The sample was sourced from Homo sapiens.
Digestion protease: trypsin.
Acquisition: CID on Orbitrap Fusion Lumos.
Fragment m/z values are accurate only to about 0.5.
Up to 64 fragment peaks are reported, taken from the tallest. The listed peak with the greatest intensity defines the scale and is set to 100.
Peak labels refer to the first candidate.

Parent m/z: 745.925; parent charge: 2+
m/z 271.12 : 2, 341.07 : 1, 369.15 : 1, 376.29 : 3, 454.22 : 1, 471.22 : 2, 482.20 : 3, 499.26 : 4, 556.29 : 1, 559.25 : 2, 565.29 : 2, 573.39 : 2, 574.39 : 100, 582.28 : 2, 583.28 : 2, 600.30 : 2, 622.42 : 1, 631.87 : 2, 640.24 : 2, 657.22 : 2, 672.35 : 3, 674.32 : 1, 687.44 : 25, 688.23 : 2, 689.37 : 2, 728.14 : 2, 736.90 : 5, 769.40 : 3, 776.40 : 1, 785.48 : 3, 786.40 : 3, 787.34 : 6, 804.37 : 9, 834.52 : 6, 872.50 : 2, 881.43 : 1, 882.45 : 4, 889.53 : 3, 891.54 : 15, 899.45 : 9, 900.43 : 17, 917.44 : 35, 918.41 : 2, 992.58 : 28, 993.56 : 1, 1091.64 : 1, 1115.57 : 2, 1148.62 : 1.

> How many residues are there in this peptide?
It has 12 residues.

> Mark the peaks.
376.29  y1 +K(tmt)
574.39  y3 +PT
687.44  y4 +I
834.52  y5 +F
891.54  y6 +G
992.58  y7 +T
499.26  b5
600.30  b6 +T
804.37  b8 +GF
917.44  b9 +I
1115.57  b11 +PT
482.20  b5-NH3
583.28  b6-NH3
786.40  b8-H2O
787.34  b8-NH3
899.45  b9-H2O
900.43  b9-NH3
889.53  a9
736.90  precursor-H2O++
918.41  b9 13C
993.56  y7 13C

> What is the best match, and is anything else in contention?
LDNGVTGFIPTK(tmt)
Assignment confidence: very high, 99%